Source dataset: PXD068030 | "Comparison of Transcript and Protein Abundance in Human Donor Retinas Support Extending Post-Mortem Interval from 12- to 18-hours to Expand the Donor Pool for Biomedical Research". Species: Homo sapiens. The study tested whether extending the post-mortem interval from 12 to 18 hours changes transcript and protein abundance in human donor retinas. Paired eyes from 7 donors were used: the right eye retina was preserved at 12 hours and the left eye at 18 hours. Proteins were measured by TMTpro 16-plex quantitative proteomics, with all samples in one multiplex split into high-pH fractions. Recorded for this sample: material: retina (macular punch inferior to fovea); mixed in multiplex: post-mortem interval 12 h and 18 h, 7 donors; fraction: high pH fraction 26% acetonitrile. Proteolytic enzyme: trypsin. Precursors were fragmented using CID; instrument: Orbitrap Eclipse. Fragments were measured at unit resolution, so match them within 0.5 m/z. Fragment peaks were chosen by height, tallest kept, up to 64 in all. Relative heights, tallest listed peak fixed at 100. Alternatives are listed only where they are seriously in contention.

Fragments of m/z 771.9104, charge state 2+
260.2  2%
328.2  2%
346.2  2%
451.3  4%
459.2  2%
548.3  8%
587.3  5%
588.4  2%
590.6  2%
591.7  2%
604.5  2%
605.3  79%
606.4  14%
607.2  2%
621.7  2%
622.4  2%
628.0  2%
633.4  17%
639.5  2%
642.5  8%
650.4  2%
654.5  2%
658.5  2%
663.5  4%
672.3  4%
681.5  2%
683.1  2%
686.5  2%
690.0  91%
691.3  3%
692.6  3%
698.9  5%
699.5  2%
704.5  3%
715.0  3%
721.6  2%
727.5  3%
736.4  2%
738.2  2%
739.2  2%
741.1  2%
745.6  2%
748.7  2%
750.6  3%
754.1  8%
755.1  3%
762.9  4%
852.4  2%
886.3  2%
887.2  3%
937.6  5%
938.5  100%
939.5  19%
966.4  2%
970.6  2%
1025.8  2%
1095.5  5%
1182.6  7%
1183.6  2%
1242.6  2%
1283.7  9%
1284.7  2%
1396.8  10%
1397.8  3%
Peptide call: [TMTpro]-LGDNAYPFTLQ [firm, 99%]
Mods: a TMTpro tag on the N-terminus; Elemental formula: C65[13C]7H108N14[15N]2O21; Precursor error: +0.8 ppm; Bond coverage: 5 of 10; Precursor neutral mass: 1541.806 Da; Residues whose order the peaks leave open: L1-N4, A5-Y6, P7-F8
Explained peaks: 260.2 y2 | 587.3 y5-H2O | 605.3 y5 | 606.4 y5 isotope | 704.5 b4 | 762.9 precursor-H2O++ | 938.5 b6 | 939.5 b6 isotope | 1182.6 b8 | 1183.6 b8 isotope | 1283.7 b9 | 1284.7 b9 isotope | 1396.8 b10 | 1397.8 b10 isotope